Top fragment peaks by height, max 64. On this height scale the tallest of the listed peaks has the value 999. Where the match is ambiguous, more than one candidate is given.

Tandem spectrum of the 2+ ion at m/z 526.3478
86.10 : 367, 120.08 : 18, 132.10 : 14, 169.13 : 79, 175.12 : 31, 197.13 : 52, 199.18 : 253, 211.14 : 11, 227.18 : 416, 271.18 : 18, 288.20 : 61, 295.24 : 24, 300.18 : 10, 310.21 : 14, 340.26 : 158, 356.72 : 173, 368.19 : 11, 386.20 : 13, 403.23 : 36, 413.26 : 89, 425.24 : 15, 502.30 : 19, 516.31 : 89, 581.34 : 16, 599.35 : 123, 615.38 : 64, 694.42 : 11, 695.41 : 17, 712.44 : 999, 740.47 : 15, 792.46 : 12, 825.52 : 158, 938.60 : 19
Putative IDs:
  ILIPVLDRI	99%
Elemental formula: C50H90N12O12 | Theoretical neutral mass: 1050.6801 Da | Intensity explained: 92% | Backbone bonds with an ion: 8 of 8 | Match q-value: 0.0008 | Source protein: Stomatin-like protein 2, mitochondrial (STOML2, Q9UJZ1) | Location: 65-73 | Organism: Homo sapiens | Order not shown by the fragments: none
Fragment annotation: 132.10 -> y(1) | 288.20 -> y(2) | 403.23 -> y(3) | 516.31 -> y(4) | 615.38 -> y(5) | 712.44 -> y(6) | 356.72 -> y(6)(2+) | 825.52 -> y(7) | 413.26 -> y(7)(2+) | 938.60 -> y(8) | 227.18 -> b(2) | 340.26 -> b(3) | 271.18 -> y(2)-17 | 386.20 -> y(3)-17 | 694.42 -> y(6)-18 | 695.41 -> y(6)-17 | 199.18 -> a(2) | 169.13 -> int. PV-28 | 197.13 -> int. PV | 211.14 -> int. IP | 310.21 -> int. IPV | 425.24 -> int. PVLD | 581.34 -> int. PVLDR | 86.10 -> immonium L/I

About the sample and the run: This sample is of Homo sapiens origin. Recorded for this sample: run type: fraction series; strain: SK-N-MC expressing HLA-A*02:01; material: cells; health: Ewing sarcoma; treatment: interferon gamma; dose: 100 IU/mL; time: 24 h; extract: HLA class I peptides (bb7.2 immunoprecipitation); fraction: 1. No protease digestion was performed before the peptides were measured. For these measurements the instrument was Orbitrap Fusion and fragmentation was done by HCD.